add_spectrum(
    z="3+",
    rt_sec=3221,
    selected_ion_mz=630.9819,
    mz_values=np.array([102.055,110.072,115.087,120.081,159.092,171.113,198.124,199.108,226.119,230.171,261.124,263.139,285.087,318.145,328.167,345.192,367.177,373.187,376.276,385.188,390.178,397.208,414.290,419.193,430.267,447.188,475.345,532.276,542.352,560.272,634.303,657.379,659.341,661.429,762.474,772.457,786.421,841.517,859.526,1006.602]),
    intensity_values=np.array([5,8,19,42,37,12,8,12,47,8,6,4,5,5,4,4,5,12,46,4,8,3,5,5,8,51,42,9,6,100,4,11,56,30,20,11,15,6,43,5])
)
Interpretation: [TMT6plex]-ALQDEWDAVMLHSF (prob. 0.65); else anything else (prob. 0.35)
Neutral mass: 1889.924 Da
Peak annotations: {"imm. E": 102.055, "imm. H": 110.072, "imm. F": 120.081, "imm. W": 159.092, "cleaved tag": 230.171, "y(3)": 390.178, "b(2)": 414.290, "b(3)": 542.352, "y(5)": 634.303, "b(4)": 657.379, "b(5)": 786.421}

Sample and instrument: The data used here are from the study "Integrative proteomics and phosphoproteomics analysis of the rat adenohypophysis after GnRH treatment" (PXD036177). The sample was prepared from Rattus norvegicus. Proteins were cut into peptides with trypsin. Which instrument and fragmentation? Q Exactive HF and HCD.